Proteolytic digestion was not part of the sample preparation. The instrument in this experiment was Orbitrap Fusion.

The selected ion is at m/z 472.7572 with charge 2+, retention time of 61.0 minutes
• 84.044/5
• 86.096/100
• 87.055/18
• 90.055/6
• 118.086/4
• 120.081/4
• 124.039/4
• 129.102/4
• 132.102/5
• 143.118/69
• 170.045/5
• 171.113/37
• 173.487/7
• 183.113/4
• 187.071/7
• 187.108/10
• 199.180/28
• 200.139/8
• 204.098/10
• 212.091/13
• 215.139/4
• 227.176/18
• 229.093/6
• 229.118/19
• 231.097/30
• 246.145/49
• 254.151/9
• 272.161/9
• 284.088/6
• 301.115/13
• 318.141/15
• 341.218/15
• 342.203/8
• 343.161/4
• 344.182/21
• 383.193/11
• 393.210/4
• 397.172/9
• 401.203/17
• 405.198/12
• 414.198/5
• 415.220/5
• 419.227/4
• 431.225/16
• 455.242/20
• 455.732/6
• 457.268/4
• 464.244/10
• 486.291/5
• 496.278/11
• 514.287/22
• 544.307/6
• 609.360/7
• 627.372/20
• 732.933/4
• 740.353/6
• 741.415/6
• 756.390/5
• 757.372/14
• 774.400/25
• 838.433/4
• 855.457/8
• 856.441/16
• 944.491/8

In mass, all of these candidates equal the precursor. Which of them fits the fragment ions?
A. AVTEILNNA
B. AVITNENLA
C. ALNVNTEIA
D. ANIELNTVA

AVTEILNNA, listed as A.

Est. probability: 99%
Fragment annotation: 84.044 Imm-E-H2O, 86.096 Imm-L/I, 87.055 Imm-N, 90.055 y1, 143.118 a2, 171.113 b2, 187.071 y2-NH3, 199.180 IL-CO internal, 204.098 y2, 227.176 IL internal, 229.093 NN internal, 231.097 TE internal, 254.151 b3-H2O, 272.161 b3, 301.115 y3-NH3, 318.141 y3, 341.218 ILN internal, 344.182 TEI internal, 383.193 b4-H2O, 401.203 b4, 414.198 y4-NH3, 431.225 y4, 457.268 TEIL internal, 464.244 prec-NH3++, 486.291 a5, 496.278 b5-H2O, 514.287 b5, 544.307 y5, 609.360 b6-H2O, 627.372 b6, 741.415 b7, 756.390 y7-H2O, 757.372 y7-NH3, 774.400 y7, 838.433 b8-NH3, 855.457 b8, 856.441 y8-NH3